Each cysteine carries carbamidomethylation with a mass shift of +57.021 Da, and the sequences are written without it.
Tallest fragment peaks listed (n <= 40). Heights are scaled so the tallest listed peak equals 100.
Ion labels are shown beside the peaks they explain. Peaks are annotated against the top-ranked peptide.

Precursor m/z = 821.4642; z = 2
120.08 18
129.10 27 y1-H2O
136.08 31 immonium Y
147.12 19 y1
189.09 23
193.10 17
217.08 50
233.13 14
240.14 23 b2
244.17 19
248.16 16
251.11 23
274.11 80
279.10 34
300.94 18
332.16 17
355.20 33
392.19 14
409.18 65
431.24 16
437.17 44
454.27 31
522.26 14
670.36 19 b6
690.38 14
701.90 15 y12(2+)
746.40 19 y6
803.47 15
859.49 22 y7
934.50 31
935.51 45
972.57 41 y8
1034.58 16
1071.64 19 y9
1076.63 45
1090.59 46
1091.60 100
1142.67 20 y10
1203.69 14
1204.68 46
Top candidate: (pyro)-QKPYAVLLLDEIEK
Estimated probability: 90%
PTMs: cyclisation to pyroglutamate on the N-terminus
Calculated mass: 1640.9025 Da
Mass error: +6.9 ppm
Cleavages seen: 7 of 13
Precursor neutral mass: 1640.914 Da

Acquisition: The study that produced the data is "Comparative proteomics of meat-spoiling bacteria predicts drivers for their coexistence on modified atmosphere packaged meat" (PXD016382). The sample: material: bacterial cells; medium: meat simulation medium; time: exponential growth phase. The enzyme used for digestion was trypsin. Data were collected with HCD fragmentation on Q Exactive HF-X.